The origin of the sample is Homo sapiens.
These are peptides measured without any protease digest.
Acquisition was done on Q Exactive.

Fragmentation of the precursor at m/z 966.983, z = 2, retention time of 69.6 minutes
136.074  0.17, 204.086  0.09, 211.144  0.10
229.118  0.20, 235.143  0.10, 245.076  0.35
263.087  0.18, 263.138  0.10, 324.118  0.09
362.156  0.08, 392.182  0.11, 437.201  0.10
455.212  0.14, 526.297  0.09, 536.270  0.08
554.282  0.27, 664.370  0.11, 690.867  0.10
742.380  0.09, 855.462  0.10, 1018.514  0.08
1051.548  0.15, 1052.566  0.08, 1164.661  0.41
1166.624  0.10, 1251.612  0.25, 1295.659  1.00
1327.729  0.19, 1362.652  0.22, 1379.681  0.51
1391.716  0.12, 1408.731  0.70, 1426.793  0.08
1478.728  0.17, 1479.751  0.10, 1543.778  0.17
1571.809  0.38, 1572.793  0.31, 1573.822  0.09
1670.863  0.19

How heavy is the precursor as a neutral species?
1931.951 Da, from (m/z − 1.00728) × 2.

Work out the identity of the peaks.
136.074 → imm Y
211.144 → PL internal
229.118 → VE internal
235.143 → YV-CO internal
245.076 → b2
263.087 → y2
263.138 → YV internal
324.118 → b3-H2O
362.156 → y3
392.182 → YVE internal
437.201 → b4-H2O
455.212 → b4
536.270 → b5-H2O
554.282 → b5
1166.624 → b10
1251.612 → y10
1295.659 → b11
1362.652 → y11-NH3
1379.681 → y11
1391.716 → b12-NH3
1408.731 → b12
1478.728 → y12
1571.809 → b13
1573.822 → y13-H2O
1670.863 → b14

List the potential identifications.
  EDPLVQSLRQELYVED (very high)

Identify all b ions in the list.
b2, b4, b5, b10, b11, b12, b13 and b14.

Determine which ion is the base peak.
The ion b11 gives the peak at m/z 1295.659; it corresponds to the first 11 residues (EDPLVQSLRQE), charge 1+.